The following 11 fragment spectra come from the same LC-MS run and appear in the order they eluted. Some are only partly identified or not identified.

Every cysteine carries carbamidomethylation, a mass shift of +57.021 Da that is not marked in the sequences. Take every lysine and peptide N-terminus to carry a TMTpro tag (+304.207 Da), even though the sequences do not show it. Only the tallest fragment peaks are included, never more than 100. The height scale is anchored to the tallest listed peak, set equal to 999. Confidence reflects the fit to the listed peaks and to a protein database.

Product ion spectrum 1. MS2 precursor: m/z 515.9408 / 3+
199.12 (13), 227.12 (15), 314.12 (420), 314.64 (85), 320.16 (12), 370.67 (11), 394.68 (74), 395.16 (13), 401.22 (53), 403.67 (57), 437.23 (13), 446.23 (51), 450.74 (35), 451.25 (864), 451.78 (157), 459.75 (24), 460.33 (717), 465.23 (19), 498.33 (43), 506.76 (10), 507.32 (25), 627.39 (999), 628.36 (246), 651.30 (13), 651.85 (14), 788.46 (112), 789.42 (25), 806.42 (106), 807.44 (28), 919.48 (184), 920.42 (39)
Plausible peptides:
1. AVDESIPEPER (prob. 0.90)
Formula: C60[13C]7H109N15[15N]2O24 | Calculated monoisotopic mass: 1544.8007 Da | Share of listed intensity explained: 88% | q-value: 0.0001 | From protein: Elongation factor Tu (tuf, A0A291QDM5)
Explained peaks:
- 627.39: y5
- 451.25: b6-18^2+
- 460.33: b6^2+
- 314.12: y5^2+
- 628.36: y5 isotope
- 919.48: b6
- 788.46: b5-18
- 806.42: b5
- 394.68: b5-18^2+
- 403.67: b5^2+
- 401.22: y3
- 920.42: b6 isotope
- 807.44: b5 isotope
- 789.42: b5-18 isotope

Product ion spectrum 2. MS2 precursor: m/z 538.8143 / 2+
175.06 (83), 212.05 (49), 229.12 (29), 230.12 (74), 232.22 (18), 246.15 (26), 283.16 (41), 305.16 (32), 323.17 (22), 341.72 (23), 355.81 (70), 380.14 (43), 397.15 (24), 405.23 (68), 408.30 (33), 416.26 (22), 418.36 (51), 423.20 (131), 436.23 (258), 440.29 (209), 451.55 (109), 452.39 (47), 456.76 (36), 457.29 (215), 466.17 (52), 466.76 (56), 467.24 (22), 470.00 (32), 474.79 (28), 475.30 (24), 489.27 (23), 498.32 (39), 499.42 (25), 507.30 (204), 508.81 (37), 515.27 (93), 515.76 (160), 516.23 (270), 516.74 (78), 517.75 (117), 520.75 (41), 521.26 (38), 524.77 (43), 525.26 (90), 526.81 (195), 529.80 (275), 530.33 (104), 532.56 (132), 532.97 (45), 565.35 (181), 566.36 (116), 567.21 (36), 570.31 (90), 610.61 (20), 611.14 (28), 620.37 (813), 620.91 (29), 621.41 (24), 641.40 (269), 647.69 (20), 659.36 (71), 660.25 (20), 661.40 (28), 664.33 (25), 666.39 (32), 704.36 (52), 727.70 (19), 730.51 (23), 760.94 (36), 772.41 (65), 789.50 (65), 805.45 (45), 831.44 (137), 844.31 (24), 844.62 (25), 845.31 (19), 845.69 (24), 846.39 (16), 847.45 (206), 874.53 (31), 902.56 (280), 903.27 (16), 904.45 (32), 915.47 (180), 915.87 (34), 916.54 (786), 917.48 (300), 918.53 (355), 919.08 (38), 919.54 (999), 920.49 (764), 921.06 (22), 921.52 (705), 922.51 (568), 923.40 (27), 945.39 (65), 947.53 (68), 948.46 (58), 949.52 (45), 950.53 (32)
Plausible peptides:
1. MALPNAR (prob. 0.98)
Formula: C40[13C]7H82N12[15N]2O12S | Calculated monoisotopic mass: 1075.6133 Da | Share of listed intensity explained: 25% | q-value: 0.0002 | From protein: ATP-dependent Clp protease proteolytic subunit (clpP, A0A291Q7T0)
Explained peaks:
- 620.37: b3
- 902.56: b6
- 529.80: prec-18^2+
- 641.40: y6
- 436.23: b1
- 457.29: y4
- 440.29: y4-17
- 507.30: b2
- 831.44: b5
- 570.31: y5
- 175.06: y1
- 408.30: a1
- 874.53: a6
- 246.15: y2
- 489.27: b2-18

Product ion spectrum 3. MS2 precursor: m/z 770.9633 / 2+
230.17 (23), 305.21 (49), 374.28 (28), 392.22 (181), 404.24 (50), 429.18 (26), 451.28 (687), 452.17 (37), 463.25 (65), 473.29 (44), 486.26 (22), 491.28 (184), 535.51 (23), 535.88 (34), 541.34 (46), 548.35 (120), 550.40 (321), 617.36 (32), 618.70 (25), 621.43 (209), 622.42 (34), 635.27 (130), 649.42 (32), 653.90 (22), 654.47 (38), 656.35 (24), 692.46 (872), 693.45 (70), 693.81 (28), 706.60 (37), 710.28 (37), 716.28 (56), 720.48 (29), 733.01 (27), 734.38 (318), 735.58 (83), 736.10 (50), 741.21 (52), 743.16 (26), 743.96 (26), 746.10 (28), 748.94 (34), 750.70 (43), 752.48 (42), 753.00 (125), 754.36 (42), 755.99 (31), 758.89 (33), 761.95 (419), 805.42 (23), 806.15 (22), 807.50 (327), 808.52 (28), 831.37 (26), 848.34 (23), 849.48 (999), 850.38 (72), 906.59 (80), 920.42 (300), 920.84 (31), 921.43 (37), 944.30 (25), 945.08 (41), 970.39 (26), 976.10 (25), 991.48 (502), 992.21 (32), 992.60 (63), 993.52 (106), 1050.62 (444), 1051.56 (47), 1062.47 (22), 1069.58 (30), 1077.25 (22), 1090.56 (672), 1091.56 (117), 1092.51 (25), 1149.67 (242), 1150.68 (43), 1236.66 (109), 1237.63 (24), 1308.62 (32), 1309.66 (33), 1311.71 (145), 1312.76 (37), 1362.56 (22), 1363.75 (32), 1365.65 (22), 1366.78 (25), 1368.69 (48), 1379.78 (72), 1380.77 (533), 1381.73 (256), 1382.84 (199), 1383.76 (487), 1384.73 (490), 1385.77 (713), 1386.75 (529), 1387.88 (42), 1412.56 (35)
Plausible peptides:
1. SVGSVDAAVK (prob. 0.99)
Formula: C55[13C]14H119N13[15N]4O21 | Calculated monoisotopic mass: 1539.9118 Da | Share of listed intensity explained: 58% | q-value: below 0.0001 | From protein: Short-chain dehydrogenase/reductase SDR (KY5_0928c, A0A291Q377)
Explained peaks:
- 849.48: b6
- 692.46: y4
- 451.28: y1
- 1090.56: b9
- 991.48: b8
- 1050.62: y8
- 761.95: prec-18^2+
- 807.50: y5
- 550.40: y2
- 734.38: b5
- 920.42: b7
- 1149.67: y9
- 621.43: y3
- 491.28: b2
- 392.22: b1
- 635.27: b4
- 548.35: b3
- 1091.56: b9 isotope
- 993.52: y7
- 906.59: y6
- 850.38: b6 isotope
- 693.45: y4 isotope
- 463.25: a2
- 404.24: y5^2+
- 1051.56: y8 isotope
- 473.29: b2-18
- 1150.68: y9 isotope
- 452.17: y1 isotope
- 622.42: y3 isotope
- 617.36: b4-18
- 808.52: y5 isotope
- 831.37: b6-18

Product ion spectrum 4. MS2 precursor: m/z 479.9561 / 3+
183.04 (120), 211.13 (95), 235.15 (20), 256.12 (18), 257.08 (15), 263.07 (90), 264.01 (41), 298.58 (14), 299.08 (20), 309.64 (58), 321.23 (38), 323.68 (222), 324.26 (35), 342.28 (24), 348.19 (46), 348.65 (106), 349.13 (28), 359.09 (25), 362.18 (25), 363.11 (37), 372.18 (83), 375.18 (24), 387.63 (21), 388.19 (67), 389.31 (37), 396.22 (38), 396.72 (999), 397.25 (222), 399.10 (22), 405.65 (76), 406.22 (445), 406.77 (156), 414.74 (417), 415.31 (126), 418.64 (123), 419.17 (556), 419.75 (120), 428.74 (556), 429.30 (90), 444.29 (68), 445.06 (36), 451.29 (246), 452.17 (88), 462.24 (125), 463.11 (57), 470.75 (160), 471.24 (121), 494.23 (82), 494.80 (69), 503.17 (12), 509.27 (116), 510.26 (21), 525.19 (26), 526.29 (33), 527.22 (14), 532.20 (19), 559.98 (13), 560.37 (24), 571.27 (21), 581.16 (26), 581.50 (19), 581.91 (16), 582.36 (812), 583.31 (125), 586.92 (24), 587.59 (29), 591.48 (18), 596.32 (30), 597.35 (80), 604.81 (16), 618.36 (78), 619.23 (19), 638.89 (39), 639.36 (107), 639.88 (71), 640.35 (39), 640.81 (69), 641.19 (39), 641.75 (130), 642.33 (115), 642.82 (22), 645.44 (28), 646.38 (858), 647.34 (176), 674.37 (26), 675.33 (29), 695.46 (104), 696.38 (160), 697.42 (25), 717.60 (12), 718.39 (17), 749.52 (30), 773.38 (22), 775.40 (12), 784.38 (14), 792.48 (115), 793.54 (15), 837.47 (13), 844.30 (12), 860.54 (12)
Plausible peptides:
1. GFHPIMK (prob. 0.99)
Formula: C55[13C]14H110N12[15N]4O14S | Calculated monoisotopic mass: 1436.8459 Da | Share of listed intensity explained: 46% | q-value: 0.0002 | From protein: Maltose/maltodextrin ABC transporter, substrate binding periplasmic protein MalE (KY5_2223, A0A291Q685)
Explained peaks:
- 396.72: y4^2+
- 646.38: b3
- 582.36: y2
- 428.74: b5^2+
- 451.29: y1
- 323.68: b3^2+
- 647.34: b3 isotope
- 583.31: y2 isotope
- 509.27: b2
- 792.48: y4
- 695.46: y3
- 452.17: y1 isotope
- 372.18: b4^2+
- 494.23: b6^2+
- 618.36: a3
- 362.18: b1
- 510.26: b2 isotope
- 793.54: y4 isotope

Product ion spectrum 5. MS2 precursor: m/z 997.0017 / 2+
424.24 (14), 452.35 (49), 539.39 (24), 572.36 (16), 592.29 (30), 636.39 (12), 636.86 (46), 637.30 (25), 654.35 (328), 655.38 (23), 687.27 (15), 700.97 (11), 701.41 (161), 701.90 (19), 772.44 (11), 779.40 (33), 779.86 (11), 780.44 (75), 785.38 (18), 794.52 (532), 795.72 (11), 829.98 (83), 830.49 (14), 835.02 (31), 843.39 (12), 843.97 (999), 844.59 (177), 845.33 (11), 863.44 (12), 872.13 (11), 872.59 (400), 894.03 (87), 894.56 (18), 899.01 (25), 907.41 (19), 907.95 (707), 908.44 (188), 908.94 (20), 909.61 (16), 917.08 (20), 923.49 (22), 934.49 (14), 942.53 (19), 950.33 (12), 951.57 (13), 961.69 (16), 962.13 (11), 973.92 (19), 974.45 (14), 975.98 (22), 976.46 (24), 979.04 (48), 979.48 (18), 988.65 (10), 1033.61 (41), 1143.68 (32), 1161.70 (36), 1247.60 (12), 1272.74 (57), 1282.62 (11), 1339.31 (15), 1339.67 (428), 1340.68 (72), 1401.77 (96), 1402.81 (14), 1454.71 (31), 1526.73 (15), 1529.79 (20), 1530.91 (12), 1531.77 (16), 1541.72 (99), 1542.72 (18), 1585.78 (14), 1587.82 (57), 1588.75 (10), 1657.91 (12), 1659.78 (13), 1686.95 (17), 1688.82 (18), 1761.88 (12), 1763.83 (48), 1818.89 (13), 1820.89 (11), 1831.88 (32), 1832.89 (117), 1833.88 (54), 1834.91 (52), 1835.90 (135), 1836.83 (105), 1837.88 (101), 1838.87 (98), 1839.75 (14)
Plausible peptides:
1. FSDGKEEWVGAC (prob. 0.99)
Formula: C76[13C]14H135N17[15N]4O27S | Calculated monoisotopic mass: 1991.9908 Da | Share of listed intensity explained: 64% | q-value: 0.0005 | From protein: Molybdopterin synthase catalytic subunit 1 (KY5_5322, A0A291QEW2)
Explained peaks:
- 843.97: b9^2+
- 907.95: b11^2+
- 794.52: b8^2+
- 1339.67: y9
- 872.59: b10^2+
- 654.35: b3
- 701.41: b7^2+
- 1541.72: y11
- 1401.77: b7
- 1340.68: y9 isotope
- 1272.74: b6
- 1587.82: b8
- 452.35: b1
- 636.86: b6^2+
- 1143.68: b5
- 1454.71: y10
- 592.29: y5
- 539.39: b2
- 655.38: b3 isotope
- 1542.72: y11 isotope
- 1402.81: b7 isotope
- 1588.75: b8 isotope

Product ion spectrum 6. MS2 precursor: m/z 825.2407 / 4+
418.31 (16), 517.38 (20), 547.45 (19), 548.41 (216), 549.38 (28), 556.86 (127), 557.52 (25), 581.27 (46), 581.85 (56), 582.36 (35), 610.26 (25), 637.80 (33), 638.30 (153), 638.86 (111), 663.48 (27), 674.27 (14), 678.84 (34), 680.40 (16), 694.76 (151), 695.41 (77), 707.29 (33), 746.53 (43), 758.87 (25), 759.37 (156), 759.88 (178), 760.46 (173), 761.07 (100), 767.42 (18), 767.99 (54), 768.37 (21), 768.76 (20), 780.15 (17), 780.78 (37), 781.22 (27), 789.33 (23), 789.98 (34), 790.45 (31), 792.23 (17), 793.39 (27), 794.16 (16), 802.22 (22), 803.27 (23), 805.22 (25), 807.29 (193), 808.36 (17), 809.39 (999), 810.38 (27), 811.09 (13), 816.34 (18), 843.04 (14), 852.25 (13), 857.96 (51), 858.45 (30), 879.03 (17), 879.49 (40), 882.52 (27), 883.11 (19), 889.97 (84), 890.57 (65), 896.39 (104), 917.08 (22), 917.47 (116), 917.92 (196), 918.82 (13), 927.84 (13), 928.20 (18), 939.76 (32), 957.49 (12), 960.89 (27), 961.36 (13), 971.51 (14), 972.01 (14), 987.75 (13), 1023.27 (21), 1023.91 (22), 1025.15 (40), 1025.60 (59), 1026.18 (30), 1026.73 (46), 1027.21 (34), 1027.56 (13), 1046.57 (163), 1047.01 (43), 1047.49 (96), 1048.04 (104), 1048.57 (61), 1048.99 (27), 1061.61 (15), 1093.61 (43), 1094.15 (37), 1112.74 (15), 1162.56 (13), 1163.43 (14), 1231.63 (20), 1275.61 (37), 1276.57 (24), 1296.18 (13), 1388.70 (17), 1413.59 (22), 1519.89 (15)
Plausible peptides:
1. LVYKPFYPM(ox)PSAALKDPK (prob. 0.99)
Formula: C132[13C]28H253N25[15N]8O37S | Calculated monoisotopic mass: 3296.9353 Da | Share of listed intensity explained: 37% | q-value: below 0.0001 | From protein: Dipeptide-binding ABC transporter, periplasmic substrate-binding component (KY5_5211, A0A291QEU3)
Explained peaks:
- 809.39: b8^2+
- 548.41: y2
- 917.92: b16^3+
- 760.46: b7^2+
- 759.37: y9-18^2+ or y9-17^2+
- 556.86: b4^2+
- 889.97: y11^2+
- 767.99: y9^2+
- 549.38: y2 isotope
- 663.48: y3
- 882.52: b9^2+
- 517.38: b2

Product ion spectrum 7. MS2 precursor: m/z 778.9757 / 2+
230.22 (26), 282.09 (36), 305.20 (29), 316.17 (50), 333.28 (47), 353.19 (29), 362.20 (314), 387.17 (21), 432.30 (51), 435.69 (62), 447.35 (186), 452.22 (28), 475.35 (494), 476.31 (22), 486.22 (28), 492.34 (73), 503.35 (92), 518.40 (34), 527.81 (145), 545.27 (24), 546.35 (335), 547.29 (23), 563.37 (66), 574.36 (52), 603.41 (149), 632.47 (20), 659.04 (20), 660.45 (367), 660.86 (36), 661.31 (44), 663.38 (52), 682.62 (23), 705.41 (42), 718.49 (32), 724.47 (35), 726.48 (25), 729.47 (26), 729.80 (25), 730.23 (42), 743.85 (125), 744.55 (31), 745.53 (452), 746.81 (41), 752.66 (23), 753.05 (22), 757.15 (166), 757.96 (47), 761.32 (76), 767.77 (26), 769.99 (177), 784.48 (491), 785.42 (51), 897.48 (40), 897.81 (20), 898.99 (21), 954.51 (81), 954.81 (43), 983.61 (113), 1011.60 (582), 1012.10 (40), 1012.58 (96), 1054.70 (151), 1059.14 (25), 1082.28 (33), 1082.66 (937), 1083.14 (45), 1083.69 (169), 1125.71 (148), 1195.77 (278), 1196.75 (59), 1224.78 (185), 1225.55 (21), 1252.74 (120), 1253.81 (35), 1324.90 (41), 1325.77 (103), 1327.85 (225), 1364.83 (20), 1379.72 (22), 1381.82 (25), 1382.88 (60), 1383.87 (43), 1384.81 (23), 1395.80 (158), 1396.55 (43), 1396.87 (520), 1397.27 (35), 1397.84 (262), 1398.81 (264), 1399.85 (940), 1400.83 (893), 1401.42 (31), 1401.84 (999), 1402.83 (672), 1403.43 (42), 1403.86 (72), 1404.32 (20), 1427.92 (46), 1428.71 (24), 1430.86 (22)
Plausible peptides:
1. GIAGGLPLAAVTGR (prob. 0.99)
Formula: C63[13C]7H122N18[15N]2O19 | Calculated monoisotopic mass: 1555.9371 Da | Share of listed intensity explained: 45% | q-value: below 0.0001
Explained peaks:
- 1082.66: y12
- 1011.60: y11
- 475.35: b2
- 784.48: y8
- 745.53: a6
- 660.45: b5
- 546.35: b3
- 362.20: b1
- 1195.77: y13
- 447.35: a2
- 1224.78: b11
- 769.99: prec-18^2+
- 1054.70: b9
- 603.41: b4
- 1125.71: b10
- 983.61: b8
- 1325.77: b12
- 503.35: y5
- 954.51: y10
- 1382.88: b13
- 574.36: y6
- 432.30: y4
- 785.42: y8 isotope
- 316.17: y3-17
- 333.28: y3
- 1383.87: b13 isotope
- 897.48: y9
- 518.40: a3
- 486.22: y5-17
- 547.29: b3 isotope
- 476.31: b2 isotope
- 1364.83: b13-18
- 632.47: a5

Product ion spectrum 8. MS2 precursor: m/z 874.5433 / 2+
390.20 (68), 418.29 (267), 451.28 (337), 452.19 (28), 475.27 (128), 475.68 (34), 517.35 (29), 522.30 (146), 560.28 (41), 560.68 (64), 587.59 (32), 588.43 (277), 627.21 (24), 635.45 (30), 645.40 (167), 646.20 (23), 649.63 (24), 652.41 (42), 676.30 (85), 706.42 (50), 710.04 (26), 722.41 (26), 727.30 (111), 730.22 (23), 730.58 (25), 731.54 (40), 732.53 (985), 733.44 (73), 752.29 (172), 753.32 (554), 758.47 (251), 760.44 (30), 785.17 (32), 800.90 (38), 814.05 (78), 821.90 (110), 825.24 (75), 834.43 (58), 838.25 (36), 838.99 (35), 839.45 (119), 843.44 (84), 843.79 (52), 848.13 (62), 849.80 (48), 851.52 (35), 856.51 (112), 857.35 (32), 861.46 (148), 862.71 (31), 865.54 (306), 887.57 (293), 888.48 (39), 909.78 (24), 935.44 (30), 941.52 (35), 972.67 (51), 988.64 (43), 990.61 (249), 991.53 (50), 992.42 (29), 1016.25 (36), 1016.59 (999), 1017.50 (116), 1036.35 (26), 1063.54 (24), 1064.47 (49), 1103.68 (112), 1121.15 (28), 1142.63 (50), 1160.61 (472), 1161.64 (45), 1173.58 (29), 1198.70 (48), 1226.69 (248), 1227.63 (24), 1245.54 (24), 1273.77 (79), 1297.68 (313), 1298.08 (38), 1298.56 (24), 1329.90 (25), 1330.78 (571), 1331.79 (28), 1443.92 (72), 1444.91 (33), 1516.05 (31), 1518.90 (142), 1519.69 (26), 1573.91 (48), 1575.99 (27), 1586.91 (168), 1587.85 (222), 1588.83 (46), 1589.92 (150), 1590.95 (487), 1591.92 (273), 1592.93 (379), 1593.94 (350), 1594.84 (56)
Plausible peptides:
1. LGLGLEEPLAK (prob. 0.80)
2. IGLGLEEPLAK (prob. 0.20)
Explained peaks under the best match:
- 1016.59: b7
- 732.53: y4
- 1330.78: y10
- 1160.61: y8
- 451.28: y1
- 1297.68: b10
- 865.54: prec-18^2+
- 887.57: b6
- 588.43: b3
- 418.29: b1
- 758.47: b5
- 990.61: y6
- 1226.69: b9
- 645.40: b4
- 861.46: y5
- 522.30: y2
- 475.27: b2
- 1017.50: b7 isotope
- 1103.68: y7
- 843.44: y5-18
- 1273.77: y9
- 733.44: y4 isotope
- 390.20: a1
- 1142.63: y8-18
- 991.53: y6 isotope
- 1198.70: a9
- 1161.64: y8 isotope
- 888.48: b6 isotope
- 635.45: y3
- 452.19: y1 isotope
- 1331.79: y10 isotope
- 1227.63: b9 isotope

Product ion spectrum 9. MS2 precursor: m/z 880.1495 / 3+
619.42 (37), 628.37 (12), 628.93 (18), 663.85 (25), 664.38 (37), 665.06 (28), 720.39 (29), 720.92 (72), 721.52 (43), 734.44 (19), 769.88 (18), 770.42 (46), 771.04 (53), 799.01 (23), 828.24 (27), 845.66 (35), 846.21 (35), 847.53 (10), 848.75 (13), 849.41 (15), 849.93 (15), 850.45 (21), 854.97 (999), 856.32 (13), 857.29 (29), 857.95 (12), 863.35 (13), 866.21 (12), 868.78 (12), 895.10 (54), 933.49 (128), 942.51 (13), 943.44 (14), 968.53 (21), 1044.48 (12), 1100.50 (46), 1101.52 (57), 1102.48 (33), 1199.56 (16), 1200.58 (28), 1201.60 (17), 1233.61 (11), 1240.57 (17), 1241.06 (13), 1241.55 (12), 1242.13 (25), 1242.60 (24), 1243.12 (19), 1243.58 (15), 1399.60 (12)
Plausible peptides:
1. VRPAPPFGEALVGTGFGYLTER (prob. 0.60)
Explained peaks:
- 1100.50: y10
- 663.85: b10^2+

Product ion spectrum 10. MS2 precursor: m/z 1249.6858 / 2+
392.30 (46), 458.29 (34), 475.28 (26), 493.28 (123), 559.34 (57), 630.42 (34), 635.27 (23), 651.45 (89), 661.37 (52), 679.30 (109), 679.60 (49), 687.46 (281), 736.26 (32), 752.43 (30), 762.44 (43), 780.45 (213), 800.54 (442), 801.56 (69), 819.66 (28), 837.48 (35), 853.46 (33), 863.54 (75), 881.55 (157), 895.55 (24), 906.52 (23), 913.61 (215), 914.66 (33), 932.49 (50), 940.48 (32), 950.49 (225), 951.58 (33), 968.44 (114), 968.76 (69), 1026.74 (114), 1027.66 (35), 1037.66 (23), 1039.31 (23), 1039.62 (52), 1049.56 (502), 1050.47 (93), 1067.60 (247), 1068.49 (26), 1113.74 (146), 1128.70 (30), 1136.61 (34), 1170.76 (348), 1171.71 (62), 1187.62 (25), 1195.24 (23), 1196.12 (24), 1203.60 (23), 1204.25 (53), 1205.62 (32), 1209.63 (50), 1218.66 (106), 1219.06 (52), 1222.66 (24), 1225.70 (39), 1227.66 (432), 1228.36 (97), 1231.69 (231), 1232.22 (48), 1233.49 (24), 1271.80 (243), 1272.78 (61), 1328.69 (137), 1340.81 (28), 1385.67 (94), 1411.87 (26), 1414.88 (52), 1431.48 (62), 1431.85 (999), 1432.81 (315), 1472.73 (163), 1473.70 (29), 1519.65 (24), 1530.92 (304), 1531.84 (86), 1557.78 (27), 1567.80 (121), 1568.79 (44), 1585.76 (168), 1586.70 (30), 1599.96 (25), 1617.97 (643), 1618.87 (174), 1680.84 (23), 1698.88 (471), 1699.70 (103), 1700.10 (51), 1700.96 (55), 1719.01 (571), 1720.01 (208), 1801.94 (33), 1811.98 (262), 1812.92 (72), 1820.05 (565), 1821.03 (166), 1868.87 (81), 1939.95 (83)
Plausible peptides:
1. STWTTSVCTGSLILGATGLLR (prob. 0.99)
Formula: C103[13C]7H185N27[15N]2O34S | Calculated monoisotopic mass: 2497.3535 Da | Share of listed intensity explained: 88% | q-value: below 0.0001 | From protein: ThiJ/PfpI family protein (KY5_0869, A0A291Q318)
Explained peaks:
- 1431.85: y14
- 1617.97: y16
- 1719.01: y17
- 1820.05: y18
- 1049.56: b7-18
- 1698.88: b13
- 800.54: y8
- 1227.66: b8
- 1170.76: y12
- 1432.81: y14 isotope
- 1530.92: y15
- 687.46: y7
- 1811.98: b14
- 1067.60: b7
- 1271.80: y13
- 950.49: b6-18
- 913.61: y9
- 780.45: b4
- 1720.01: y17 isotope
- 1618.87: y16 isotope
- 1585.76: b12
- 1821.03: y18 isotope
- 1472.73: b11
- 881.55: b5
- 1113.74: y11
- 1328.69: b9
- 493.28: b2
- 1567.80: b12-18
- 968.44: b6
- 1026.74: y10
- 679.30: b3
- 1699.70: b13 isotope
- 1385.67: b10
- 1050.47: b7-18 isotope
- 651.45: a3
- 1531.84: y15 isotope
- 1939.95: b16
- 1868.87: b15
- 863.54: b5-18
- 1812.92: b14 isotope
- 801.56: y8 isotope
- 1171.71: y12 isotope
- 1272.78: y13 isotope
- 559.34: y5
- 1039.62: a7
- 1414.88: y14-17
- 661.37: b3-18
- 1209.63: b8-18
- 392.30: b1
- 1568.79: b12-18 isotope
- 762.44: b4-18
- 1027.66: y10 isotope
- 630.42: y6
- 458.29: y4
- 951.58: b6-18 isotope
- 914.66: y9 isotope
- 853.46: a5
- 1801.94: y18-18
- 940.48: a6
- 1586.70: b12 isotope
- 752.43: a4
- 1473.70: b11 isotope
- 475.28: b2-18
- 1068.49: b7 isotope
- 1599.96: y16-18
- 895.55: y9-18
- 1680.84: b13-18

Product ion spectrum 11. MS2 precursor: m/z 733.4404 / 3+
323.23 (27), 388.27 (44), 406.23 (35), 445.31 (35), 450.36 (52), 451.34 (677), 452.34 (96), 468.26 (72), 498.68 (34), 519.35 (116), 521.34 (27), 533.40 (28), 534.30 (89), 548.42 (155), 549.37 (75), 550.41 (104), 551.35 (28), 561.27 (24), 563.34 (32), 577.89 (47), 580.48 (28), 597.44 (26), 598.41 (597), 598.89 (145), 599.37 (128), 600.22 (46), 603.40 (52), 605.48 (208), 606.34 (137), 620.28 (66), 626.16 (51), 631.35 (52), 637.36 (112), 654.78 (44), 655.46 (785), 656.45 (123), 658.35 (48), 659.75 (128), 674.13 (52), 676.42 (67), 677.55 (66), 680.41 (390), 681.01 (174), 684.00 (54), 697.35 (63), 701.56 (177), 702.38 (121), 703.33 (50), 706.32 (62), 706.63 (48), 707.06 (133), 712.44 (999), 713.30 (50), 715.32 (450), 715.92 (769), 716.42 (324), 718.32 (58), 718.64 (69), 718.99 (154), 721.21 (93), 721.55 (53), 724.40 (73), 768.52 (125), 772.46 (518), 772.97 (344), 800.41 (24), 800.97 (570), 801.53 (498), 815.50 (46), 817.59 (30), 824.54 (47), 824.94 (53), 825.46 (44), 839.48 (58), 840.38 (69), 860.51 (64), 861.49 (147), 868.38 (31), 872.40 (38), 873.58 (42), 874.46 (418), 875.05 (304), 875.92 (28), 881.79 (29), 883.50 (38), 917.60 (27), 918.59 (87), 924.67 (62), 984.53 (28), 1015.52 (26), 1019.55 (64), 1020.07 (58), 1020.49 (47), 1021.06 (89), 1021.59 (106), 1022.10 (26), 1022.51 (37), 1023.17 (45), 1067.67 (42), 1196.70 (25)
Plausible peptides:
1. TLPIPGLAEYAIGFK (prob. 0.90)
Formula: C93[13C]14H170N18[15N]4O26 | Calculated monoisotopic mass: 2197.3008 Da | Share of listed intensity explained: 45% | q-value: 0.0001 | From protein: NADH dehydrogenase (KY5_3851c, A0A291QAY0)
Explained peaks:
- 655.46: y3
- 715.92: b11^2+
- 451.34: y1
- 598.41: y2
- 800.97: b13^2+
- 772.46: b12^2+
- 874.46: b14^2+
- 680.41: b10^2+
- 701.56: a4
- 598.89: b9^2+
- 707.06: b11-18^2+
- 768.52: y4
- 656.45: y3 isotope
- 519.35: b2
- 637.36: y3-18
- 452.34: y1 isotope
- 534.30: b8^2+
- 839.48: y5
- 1067.67: b8
- 883.50: b6
- 406.23: b1
- 1196.70: b9

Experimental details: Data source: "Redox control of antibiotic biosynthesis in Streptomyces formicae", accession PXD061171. Species sampled: Streptomyces formicae. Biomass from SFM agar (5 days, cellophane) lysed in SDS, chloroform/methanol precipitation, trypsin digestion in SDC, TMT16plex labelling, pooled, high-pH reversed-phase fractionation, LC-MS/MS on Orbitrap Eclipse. The sample: material: whole-cell biomass; medium: SFM agar; time: 5 days growth. The digestion used trypsin. Measured on Orbitrap Eclipse (CID). Fragment m/z values are accurate only to about 0.5.